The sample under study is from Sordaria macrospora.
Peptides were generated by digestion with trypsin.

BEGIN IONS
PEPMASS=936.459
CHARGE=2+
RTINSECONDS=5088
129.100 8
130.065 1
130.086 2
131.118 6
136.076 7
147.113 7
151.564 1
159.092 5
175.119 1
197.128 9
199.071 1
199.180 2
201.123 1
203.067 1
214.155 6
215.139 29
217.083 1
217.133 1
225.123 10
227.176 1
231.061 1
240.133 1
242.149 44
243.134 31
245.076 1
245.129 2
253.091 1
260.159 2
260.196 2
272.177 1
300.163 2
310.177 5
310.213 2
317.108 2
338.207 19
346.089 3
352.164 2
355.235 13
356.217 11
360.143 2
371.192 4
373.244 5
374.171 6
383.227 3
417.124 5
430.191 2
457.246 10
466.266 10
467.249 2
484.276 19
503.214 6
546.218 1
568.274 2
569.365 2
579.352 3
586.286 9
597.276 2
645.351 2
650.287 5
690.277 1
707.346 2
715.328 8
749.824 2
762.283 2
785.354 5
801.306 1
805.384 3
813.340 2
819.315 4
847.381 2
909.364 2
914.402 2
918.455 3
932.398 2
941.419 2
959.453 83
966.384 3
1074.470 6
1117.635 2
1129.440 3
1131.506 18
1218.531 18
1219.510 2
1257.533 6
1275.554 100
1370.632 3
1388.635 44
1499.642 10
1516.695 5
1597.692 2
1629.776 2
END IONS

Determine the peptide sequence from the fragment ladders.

The precursor at m/z 936.459 with charge 2+ has a neutral mass of 1870.903 Da.

y-ion series, C-terminus onward, starting at 19.018 (water plus a proton):
y1 147.113: +128.095 = K
y2 310.177: +163.064 = Y
y3 457.246: +147.069 = F
y4 586.286: +129.040 = E
y5 715.328: +129.042 = E
y7 959.453: +244.125 = a gap that could be F + P, or L/I + M
y8 1074.470: +115.017 = D
y9 1131.506: +57.036 = G
y10 1218.531: +87.025 = S
y11 1275.554: +57.023 = G
y12 1388.635: +113.081 = L/I
y13 1516.695: +128.060 = Q
y14 1629.776: +113.081 = L/I
Delta (MH+ - last y): 242.13 = a gap that could be E + L/I, or K + N

In the b series, reading runs from the N-terminus and begins at a proton (1.007):
b2 243.134: +242.127 = a gap that could be E + L/I, or K + N
b3 356.217: +113.083 = L/I
b4 484.276: +128.059 = Q

Combined: <242.127>LQLGSGD<244.125>EEFYK. These steps give only the mass of each gap. Each L may be isoleucine.

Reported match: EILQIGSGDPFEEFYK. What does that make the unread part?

- EI: calculated 242.127, observed 242.127
- PF: calculated 244.121, observed 244.125
Calculated mass 1870.899 Da; observed 1870.903 Da.

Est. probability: 0.99
Fragment assignments: 1275.554 (y11) | 959.453 (y7) | 1388.635 (y12) | 242.149 (internal-LQ) | 243.134 (b2) | 215.139 (a2) | 484.276 (b4) | 338.207 (b3-H2O) | 1131.506 (y9) | 1218.531 (y10) | 355.235 (internal-ILQ) | 356.217 (b3) | 225.123 (b2-H2O) | 466.266 (b4-H2O) | 457.246 (y3) | 586.286 (y4) | 715.328 (y5) | 136.076 (imm(Y)) | 147.113 (y1) | 374.171 (internal-PFE) | 503.214 (internal-PFEE) | 214.155 (internal-LQ-CO) | 1257.533 (y11-H2O) | 1074.470 (y8) | 310.177 (y2) | 1516.695 (y13) | 579.352 (b5-H2O) | 1370.632 (y12-H2O) | 813.340 (internal-PFEEFY) | 130.086 (y1-NH3) | 199.180 (internal-IL-CO) | 467.249 (b4-NH3) | 568.274 (y4-H2O) | 1629.776 (y14) | 245.129 (internal-PF) | 317.108 (internal-GSGD) | 227.176 (internal-IL) | 217.133 (internal-PF-CO)